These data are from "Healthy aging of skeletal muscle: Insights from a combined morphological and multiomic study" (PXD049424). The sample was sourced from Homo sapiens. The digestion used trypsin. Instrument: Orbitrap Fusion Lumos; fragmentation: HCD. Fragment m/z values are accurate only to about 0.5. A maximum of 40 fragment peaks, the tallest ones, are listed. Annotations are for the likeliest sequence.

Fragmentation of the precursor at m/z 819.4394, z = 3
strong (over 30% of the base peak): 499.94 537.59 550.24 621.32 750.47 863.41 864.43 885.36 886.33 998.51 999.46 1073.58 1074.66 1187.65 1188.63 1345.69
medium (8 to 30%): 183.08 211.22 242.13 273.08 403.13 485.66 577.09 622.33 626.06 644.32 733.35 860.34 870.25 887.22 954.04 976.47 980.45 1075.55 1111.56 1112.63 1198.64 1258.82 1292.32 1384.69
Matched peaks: none made
Sequence: no peptide assigned